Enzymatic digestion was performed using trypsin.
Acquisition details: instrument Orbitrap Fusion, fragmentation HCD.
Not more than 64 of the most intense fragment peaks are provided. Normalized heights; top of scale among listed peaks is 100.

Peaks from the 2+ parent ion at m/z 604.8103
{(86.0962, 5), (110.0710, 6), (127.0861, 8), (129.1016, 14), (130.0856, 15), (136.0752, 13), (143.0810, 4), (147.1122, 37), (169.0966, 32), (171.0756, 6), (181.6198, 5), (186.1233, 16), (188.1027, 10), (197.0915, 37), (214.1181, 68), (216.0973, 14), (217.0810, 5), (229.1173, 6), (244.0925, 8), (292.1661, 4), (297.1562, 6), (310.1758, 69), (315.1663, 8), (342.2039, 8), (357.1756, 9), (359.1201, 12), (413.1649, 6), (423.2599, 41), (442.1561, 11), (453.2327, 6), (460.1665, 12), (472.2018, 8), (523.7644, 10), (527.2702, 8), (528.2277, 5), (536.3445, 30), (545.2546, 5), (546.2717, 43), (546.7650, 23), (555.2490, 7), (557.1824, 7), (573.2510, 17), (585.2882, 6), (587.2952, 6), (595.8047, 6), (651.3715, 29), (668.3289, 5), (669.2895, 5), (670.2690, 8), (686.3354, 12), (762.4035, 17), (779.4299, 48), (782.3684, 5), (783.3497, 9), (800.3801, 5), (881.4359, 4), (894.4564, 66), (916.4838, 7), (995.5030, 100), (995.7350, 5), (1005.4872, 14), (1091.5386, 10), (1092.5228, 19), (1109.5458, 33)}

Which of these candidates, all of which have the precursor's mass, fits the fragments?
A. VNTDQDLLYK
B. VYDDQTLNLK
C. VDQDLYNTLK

Answer: A
Number of matched b and y ions: 11 for A, 2 for B and 2 for C.

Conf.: 99%
Fragment matches: 147.1122 = y1, 310.1758 = y2, 423.2599 = y3, 536.3445 = y4, 651.3715 = y5, 779.4299 = y6, 894.4564 = y7, 995.5030 = y8, 1109.5458 = y9, 214.1181 = b2, 315.1663 = b3, 129.1016 = y1-H2O, 130.0856 = y1-NH3, 292.1661 = y2-H2O, 762.4035 = y6-NH3, 1091.5386 = y9-H2O, 1092.5228 = y9-NH3, 546.2717 = y9-H2O^2+, 546.7650 = y9-NH3^2+, 197.0915 = b2-NH3, 297.1562 = b3-H2O, 413.1649 = b4-NH3, 881.4359 = b8-H2O, 186.1233 = a2, 595.8047 = precursor-H2O^2+, 188.1027 = int NT-CO, 216.0973 = int NT, 217.0810 = int TD, 229.1173 = int DL, 244.0925 = int DQ, 342.2039 = int DLL, 357.1756 = int QDL, 359.1201 = int DQD, 460.1665 = int TDQD, 472.2018 = int DQDL, 86.0962 = immonium L/I, 136.0752 = immonium Y